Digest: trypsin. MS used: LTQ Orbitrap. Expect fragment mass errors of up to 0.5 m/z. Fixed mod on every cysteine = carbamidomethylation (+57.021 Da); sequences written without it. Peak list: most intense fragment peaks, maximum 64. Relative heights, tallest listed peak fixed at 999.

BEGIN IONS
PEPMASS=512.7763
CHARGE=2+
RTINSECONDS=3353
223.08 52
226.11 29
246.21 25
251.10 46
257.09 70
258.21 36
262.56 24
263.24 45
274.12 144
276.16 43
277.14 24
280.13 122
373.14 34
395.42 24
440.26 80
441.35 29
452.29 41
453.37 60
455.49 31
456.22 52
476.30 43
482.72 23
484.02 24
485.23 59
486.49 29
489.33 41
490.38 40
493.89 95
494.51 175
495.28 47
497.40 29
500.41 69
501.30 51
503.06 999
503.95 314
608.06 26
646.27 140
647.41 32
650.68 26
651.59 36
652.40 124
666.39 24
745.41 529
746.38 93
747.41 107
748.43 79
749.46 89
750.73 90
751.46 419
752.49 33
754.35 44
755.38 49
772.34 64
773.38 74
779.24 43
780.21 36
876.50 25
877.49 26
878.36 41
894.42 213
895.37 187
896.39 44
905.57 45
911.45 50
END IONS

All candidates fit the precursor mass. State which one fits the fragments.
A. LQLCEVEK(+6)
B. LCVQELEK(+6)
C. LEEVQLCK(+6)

Choice B (LCVQELEK(+6)). Number of matched b and y ions: 2 for A, 9 for B and 2 for C.

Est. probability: 0.99
Labelled peaks: 246.21 (a2), 274.12 (b2), 373.14 (b3), 395.42 (y3), 652.40 (y5), 751.46 (y6), 752.49 (y6 M+1), 894.42 (y7-NH3), 911.45 (y7)